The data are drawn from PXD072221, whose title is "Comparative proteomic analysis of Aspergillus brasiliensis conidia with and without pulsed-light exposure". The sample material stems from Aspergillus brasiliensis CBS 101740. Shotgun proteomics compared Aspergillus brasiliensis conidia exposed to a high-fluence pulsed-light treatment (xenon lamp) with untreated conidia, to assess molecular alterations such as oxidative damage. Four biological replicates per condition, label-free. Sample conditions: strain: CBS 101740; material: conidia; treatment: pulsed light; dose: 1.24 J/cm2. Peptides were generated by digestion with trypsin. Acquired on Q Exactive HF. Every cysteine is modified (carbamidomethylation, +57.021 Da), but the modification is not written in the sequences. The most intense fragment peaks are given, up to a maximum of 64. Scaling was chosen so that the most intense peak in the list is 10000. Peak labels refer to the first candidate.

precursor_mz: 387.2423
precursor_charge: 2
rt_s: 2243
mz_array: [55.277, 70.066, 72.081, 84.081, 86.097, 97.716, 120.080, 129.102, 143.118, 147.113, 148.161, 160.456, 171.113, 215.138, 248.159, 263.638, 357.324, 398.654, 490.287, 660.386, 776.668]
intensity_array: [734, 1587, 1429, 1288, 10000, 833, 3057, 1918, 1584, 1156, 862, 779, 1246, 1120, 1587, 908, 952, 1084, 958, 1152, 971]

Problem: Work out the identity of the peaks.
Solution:
84.081 immonium K-NH3
86.097 immonium L/I
129.102 y1-H2O+
143.118 a2+
147.113 y1+
171.113 b2+
215.138 internal LT
248.159 y2+
490.287 y4+
660.386 y6+

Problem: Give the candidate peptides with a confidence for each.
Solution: LGIELTK 0.98